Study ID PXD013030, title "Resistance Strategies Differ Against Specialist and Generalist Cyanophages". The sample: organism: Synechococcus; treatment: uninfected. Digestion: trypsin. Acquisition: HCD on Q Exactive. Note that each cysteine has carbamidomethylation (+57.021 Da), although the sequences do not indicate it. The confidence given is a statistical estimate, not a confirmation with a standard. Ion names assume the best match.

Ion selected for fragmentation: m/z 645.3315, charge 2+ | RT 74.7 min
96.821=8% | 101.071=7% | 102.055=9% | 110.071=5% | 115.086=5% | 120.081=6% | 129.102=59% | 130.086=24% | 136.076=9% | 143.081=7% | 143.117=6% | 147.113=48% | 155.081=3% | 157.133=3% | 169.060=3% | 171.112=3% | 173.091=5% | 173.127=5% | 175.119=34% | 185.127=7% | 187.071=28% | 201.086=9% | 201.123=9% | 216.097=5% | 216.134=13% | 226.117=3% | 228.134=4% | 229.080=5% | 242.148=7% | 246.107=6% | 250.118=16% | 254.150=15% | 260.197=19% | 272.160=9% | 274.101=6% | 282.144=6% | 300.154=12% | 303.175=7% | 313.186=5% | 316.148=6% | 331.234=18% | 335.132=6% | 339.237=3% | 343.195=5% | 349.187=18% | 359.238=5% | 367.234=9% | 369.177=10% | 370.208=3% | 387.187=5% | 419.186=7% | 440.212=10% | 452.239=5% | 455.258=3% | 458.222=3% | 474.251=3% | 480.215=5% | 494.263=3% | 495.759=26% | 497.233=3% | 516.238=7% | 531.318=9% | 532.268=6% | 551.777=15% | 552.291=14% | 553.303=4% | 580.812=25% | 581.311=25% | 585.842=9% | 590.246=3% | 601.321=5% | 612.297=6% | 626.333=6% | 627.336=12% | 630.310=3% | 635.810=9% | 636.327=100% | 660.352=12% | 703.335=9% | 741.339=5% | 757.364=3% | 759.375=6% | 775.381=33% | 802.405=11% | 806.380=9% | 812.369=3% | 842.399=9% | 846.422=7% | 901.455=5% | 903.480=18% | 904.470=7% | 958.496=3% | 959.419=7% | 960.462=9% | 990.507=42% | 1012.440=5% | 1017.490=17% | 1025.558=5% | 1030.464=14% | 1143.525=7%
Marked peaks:
  147.11 y1 +K
  260.20 y2 +L
  331.23 y3 +A
  531.32 y5 +AE
  660.35 y6 +E
  775.38 y7 +D
  903.48 y8 +K
  452.24 y8++
  990.51 y9 +S
  495.76 y9++
  552.29 y10++ +I
  580.81 y11++ +G
  187.07 b2 +EG
  300.15 b3 +I
  387.19 b4 +S
  630.31 b6 +KD
  959.42 b9 +EAE
  480.22 b9++
  1030.46 b10 +A
  129.10 y1-H2O
  130.09 y1-NH3
  757.36 y7-H2O
  169.06 b2-H2O
  282.14 b3-H2O
  369.18 b4-H2O
  612.30 b6-H2O
  741.34 b7-H2O
  812.37 b8-H2O
  1012.44 b10-H2O
  102.06 a1
  272.16 a3
  636.33 p-H2O++
  143.12 internal GI-CO
  157.13 internal AL-CO
  171.11 internal GI
  173.09 internal EA-CO
  173.13 internal IS-CO
  185.13 internal AL
  201.09 internal EA
  201.12 internal IS
  216.13 internal SK
  581.31 y11++ iso1
Possible peptides:
  EGISKDEAEALK	0.99
Elemental formula: C54H92N14O22; Calculated monoisotopic mass: 1288.6511 Da; Precursor mass error: -2.0 ppm; Share of listed intensity explained: 61%; Backbone bonds with an ion: 10 of 11; Stretches of unproven order: A8-E9